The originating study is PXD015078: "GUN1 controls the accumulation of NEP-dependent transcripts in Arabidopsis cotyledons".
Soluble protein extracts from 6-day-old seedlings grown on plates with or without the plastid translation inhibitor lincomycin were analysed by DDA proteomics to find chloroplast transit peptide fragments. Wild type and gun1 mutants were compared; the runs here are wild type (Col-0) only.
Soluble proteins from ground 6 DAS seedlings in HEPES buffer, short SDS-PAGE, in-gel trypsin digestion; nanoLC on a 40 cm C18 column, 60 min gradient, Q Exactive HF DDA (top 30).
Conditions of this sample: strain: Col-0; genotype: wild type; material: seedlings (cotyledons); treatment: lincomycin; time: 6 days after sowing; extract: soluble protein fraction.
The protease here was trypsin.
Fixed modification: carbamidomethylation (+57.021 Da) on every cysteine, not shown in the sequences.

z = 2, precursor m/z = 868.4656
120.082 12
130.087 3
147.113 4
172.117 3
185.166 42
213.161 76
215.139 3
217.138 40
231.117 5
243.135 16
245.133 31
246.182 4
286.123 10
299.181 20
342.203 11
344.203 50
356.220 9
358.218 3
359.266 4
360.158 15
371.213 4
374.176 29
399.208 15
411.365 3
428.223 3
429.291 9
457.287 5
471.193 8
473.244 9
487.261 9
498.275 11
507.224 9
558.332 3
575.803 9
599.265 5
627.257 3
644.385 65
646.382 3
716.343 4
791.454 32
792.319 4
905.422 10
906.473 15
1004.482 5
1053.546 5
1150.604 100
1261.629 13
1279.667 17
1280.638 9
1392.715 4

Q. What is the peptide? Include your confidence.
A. LVMLEPFDFPGMIVK, probability 99%

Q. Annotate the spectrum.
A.
mz,ion
120.082,Imm-F
130.087,y_1-17
147.113,y_1
185.166,a_2
213.161,b_2
215.139,internal-LE-28
217.138,internal-ML-28
231.117,internal-VM
243.135,internal-LE
245.133,internal-ML
246.182,y_2
286.123,internal-PGM
344.203,b_3
359.266,y_3
360.158,internal-PFD
374.176,internal-MLE
399.208,internal-PGMI
429.291,a_4
457.287,b_4
473.244,internal-VMLE
498.275,internal-PGMIV
507.224,internal-PFDF
575.803,y_10^2+
644.385,y_6
791.454,y_7
906.473,y_8
1053.546,y_9
1150.604,y_10
1261.629,y_11-18
1392.715,y_12

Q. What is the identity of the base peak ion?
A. Assignment for m/z 1150.604: y_10, i.e. the last 10 residues (PFDFPGMIVK), charge 1+.

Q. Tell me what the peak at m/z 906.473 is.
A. The ion y_8 gives the peak at m/z 906.473; it corresponds to the last 8 residues (DFPGMIVK), charge 1+.

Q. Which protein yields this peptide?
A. Proline-tRNA ligase (DUF1680) (At5g12960, Q84W43), residues 729 to 743; the same sequence is also encoded elsewhere (other genes: 8).